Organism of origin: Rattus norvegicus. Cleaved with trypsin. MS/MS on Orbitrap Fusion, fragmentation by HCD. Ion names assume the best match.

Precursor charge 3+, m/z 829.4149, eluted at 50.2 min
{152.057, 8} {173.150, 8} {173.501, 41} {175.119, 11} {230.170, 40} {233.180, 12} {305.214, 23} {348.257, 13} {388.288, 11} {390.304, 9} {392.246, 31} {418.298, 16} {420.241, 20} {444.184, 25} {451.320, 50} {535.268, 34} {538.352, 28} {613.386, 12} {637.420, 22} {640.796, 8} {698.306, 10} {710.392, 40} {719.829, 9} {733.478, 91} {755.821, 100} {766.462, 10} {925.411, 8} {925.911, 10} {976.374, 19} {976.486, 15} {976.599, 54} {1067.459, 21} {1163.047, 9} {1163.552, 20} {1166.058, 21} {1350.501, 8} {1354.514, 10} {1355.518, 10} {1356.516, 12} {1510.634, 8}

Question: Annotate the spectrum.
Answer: {"305.214": "cleaved tag", "392.246": "a1", "420.241": "b1", "444.184": "int DGRD", "451.320": "y1", "535.268": "b2", "538.352": "y2", "637.420": "y3", "640.796": "b9^2+", "698.306": "b10^2+", "710.392": "y10^2+", "755.821": "b11^2+", "766.462": "y4", "925.411": "b14^2+", "925.911": "b14^2+ isotope", "976.486": "y15^2+", "976.599": "y6", "1067.459": "b7", "1510.634": "b11"}

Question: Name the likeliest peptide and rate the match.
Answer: (tmtpro)-DDWSGSDGRDDPIEVSK(tmtpro)
Match probability: 0.99

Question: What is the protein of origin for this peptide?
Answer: Nuclear pore complex protein Nup133 (Nup133, D3Z8B2), residues 1079 to 1095.

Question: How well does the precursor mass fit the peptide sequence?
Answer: The theoretical value, m/z 829.4145, yields a relative error of +0.4 ppm.

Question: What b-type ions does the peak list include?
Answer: b1, b2, b7, b9, b10, b11 and b14.